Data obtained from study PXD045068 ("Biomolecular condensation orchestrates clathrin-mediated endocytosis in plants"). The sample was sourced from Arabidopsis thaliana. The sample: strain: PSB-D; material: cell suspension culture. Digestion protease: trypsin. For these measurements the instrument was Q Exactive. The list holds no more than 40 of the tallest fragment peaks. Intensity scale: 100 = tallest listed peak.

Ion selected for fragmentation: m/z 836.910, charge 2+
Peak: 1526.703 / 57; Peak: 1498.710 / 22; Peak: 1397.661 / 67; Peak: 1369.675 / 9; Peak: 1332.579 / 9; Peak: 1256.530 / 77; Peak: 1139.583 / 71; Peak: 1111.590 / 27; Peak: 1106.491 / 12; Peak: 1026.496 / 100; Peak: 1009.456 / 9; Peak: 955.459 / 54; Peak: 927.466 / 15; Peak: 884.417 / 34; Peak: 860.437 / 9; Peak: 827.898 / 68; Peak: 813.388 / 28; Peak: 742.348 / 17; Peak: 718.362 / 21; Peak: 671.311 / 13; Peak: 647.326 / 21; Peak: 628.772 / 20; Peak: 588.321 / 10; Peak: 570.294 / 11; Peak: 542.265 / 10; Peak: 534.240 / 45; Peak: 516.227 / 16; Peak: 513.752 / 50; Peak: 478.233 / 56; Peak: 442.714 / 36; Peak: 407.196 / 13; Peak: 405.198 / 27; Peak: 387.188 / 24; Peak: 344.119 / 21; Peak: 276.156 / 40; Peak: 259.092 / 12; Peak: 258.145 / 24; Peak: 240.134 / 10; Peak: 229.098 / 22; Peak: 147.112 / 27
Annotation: 147.112 (y1 +K), 276.156 (y2 +E), 405.198 (y3 +E), 534.240 (y4 +E), 647.326 (y5 +I), 718.362 (y6 +A), 860.437 (y8 +AA), 542.265 (b4), 671.311 (b5 +E), 742.348 (b6 +A), 813.388 (b7 +A), 407.196 (b7²⁺), 884.417 (b8 +A), 442.714 (b8²⁺), 955.459 (b9 +A), 478.233 (b9²⁺), 1026.496 (b10 +A), 513.752 (b10²⁺), 1139.583 (b11 +I), 570.294 (b11²⁺), 1397.661 (b13 +EE), 1526.703 (b14 +E), 258.145 (y2-H2O), 387.188 (y3-H2O), 516.227 (y4-H2O), 1498.710 (y14-H2O), 927.466 (a9), 1111.590 (a11), 1369.675 (a13), 827.898 (parent-H2O²⁺), 259.092 (int(EE))
Putative peptide: RQQEEAAAAAIEEEK
P(correct): 0.99
Molecular formula: C68H113N21O28 | Calculated mass: 1671.8064 Da | Intensity explained: 84% | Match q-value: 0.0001 | Measured neutral mass: 1671.805 Da | Order taken from the database: R1-E4